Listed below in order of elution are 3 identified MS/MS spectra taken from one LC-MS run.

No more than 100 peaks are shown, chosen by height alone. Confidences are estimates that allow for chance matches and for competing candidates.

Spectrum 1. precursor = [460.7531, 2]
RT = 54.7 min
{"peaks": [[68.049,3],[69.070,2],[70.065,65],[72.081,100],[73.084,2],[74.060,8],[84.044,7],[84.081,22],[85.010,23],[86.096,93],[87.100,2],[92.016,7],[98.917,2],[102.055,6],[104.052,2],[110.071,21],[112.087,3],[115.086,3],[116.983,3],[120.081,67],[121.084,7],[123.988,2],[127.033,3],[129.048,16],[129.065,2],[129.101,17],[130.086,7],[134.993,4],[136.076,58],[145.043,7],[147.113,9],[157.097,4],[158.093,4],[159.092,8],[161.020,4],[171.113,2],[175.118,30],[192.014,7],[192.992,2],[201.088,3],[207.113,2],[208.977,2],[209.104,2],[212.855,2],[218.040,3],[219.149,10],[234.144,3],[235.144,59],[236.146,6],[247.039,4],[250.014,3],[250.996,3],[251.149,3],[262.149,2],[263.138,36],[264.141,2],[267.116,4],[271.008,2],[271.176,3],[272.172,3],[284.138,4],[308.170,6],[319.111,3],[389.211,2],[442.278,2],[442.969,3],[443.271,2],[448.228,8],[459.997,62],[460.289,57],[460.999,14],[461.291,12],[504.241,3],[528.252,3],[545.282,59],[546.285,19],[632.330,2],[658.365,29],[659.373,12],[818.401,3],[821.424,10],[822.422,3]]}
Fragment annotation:
P immonium: 70.065
V immonium: 72.081
V immonium iso1: 73.084
L/I immonium: 86.096
L/I immonium iso1: 87.100
R-NH3 immonium: 112.087
Y immonium: 136.076
y1-NH3: 158.093
W immonium: 159.092
y1: 175.118
a2: 235.144
a2 iso1: 236.146
y2: 262.149
b2: 263.138
b2 iso1: 264.141
internal-PW: 284.138
y3: 448.228
y4-NH3: 528.252
y4: 545.282
y4 iso1: 546.285
y5: 658.365
y5 iso1: 659.373
y6: 821.424
y6 iso1: 822.422
Candidate: VYLPWSR (0.99)
Error: +0.1 ppm; Taxon: Homo sapiens

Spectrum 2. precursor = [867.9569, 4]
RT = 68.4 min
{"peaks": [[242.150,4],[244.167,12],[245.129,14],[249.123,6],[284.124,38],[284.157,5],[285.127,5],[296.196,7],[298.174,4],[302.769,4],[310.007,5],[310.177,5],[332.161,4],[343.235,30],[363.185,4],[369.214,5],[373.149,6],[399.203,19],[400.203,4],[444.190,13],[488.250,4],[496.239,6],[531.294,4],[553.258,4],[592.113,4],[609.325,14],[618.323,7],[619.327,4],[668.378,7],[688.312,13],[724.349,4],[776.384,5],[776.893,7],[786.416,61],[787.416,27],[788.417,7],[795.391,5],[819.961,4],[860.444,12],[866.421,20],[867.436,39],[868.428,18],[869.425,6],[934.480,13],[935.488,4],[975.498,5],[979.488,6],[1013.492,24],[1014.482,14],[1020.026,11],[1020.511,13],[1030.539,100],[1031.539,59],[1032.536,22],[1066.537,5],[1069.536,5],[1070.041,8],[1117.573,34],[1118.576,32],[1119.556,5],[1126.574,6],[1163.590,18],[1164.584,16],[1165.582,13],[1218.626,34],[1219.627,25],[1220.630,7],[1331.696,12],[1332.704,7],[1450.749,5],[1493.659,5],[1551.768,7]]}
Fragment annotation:
internal-PF: 245.129
internal-FT: 249.123
internal-SPF: 332.161
y3: 343.235
internal-PASGM: 444.190
internal-PAFTA: 488.250
y5: 531.294
y6: 618.323
y6 iso1: 619.327
b16++: 776.384
b16++ iso1: 776.893
y8: 786.416
y8 iso1: 787.416
y8 iso2: 788.417
b18++: 860.444
b20-H2O++: 975.498
y10-NH3: 1013.492
b21++: 1020.026
y10: 1030.539
y10 iso1: 1031.539
y10 iso2: 1032.536
b22++: 1069.536
b22++ iso1: 1070.041
y11: 1117.573
y11 iso1: 1118.576
y12: 1218.626
y12 iso1: 1219.627
y12 iso2: 1220.630
y13: 1331.696
y13 iso1: 1332.704
b15: 1450.749
b16: 1551.768
Candidate: GGKPQFGLGELSAHATPAFTAVLTSPFPASGMPVK (0.90)
Error: +2.1 ppm; Taxon: Homo sapiens

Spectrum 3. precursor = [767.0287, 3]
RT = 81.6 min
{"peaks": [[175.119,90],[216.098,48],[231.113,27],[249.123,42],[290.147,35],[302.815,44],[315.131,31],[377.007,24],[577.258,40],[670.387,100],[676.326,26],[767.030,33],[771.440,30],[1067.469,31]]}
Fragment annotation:
y1: 175.119
b2: 216.098
y2: 290.147
internal-GQE: 315.131
y5: 577.258
y6: 676.326
precursor+++: 767.030
y9: 1067.469
Candidate: NTEISFILGQEFDEVTADDR (0.90)
Error: -0.4 ppm; Taxon: Homo sapiens

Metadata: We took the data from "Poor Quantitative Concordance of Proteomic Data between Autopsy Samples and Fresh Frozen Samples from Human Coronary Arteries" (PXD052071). Sample organism: Homo sapiens. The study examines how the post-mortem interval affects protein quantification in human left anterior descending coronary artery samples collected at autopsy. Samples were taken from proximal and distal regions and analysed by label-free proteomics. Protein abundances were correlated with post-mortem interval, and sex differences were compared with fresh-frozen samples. Experimental condition: material: left anterior descending coronary artery, proximal segment. The digestion used trypsin. For these measurements the instrument was Q Exactive HF and fragmentation was done by HCD.